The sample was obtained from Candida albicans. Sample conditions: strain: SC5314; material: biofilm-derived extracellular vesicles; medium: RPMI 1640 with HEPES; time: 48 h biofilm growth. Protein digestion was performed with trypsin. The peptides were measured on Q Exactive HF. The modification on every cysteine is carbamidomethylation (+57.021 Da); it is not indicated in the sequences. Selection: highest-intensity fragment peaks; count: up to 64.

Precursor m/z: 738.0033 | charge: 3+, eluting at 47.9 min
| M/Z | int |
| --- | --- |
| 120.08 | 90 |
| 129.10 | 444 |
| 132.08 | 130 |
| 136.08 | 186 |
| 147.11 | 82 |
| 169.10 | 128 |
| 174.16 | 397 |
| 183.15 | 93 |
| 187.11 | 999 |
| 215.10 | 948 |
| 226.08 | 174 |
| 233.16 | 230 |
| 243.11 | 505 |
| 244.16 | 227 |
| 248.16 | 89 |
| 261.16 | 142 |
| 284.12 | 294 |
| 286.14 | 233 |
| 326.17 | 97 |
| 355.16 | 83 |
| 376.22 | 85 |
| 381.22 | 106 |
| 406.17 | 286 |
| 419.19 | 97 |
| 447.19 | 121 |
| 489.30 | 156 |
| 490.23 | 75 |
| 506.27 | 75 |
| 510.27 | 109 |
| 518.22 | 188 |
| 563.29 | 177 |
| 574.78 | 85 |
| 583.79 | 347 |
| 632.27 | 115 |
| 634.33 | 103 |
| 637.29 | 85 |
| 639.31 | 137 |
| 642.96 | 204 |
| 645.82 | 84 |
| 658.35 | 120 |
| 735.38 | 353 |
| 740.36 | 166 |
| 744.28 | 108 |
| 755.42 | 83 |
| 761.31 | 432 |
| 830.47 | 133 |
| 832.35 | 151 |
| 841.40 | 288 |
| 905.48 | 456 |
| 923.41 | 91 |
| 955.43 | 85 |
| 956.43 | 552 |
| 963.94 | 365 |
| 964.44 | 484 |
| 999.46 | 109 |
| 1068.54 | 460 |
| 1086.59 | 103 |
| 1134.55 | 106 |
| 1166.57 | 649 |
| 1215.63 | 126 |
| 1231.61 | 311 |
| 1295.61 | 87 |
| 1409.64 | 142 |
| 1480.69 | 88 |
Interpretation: DVAPADYANEPIDTTEEHPK
Match confidence: confident, 99%
PTMs: none
Calculated monoisotopic mass: 2210.9968 Da
Precursor error: -3.9 ppm
Intensity explained: 57%
Backbone bonds with an ion: 14 of 19
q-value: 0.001
Source protein: Mdg1p (MDG1, A0A1D8PFV7)
Protein positions: 486-505
Protein's organism: Candida albicans
Neutral mass: 2210.988 Da
Residues whose order the peaks leave open: D1-V2, P4-Y7, P11-I12
Assigned peaks:
129.10,y1-H2O
136.08,imm Y
147.11,y1
169.10,internal-AP
187.11,a2
215.10,b2
244.16,y2
284.12,internal-PAD
286.14,b3
326.17,internal-PID
355.16,internal-APAD
381.22,y3
447.19,internal-PADY
510.27,y4
518.22,internal-PADYA
574.78,y10-H2O(2+)
583.79,y10(2+)
632.27,internal-PADYAN
639.31,y5
642.96,y17(3+)
740.36,y6
841.40,y7
955.43,y17-NH3(2+)
956.43,y8
963.94,y17(2+)
964.44,y17(2+) 13C
999.46,y18(2+)
1166.57,y10
1295.61,y11
1409.64,y12
1480.69,y13
Apparently also in the isolation window: FLEQQNQVLQTK, 2+, precursor 738.40. Ions: y2 248.16, b2 261.16, y3 376.22, y4 489.30, y7 830.47, y9 1086.59, y10 1215.63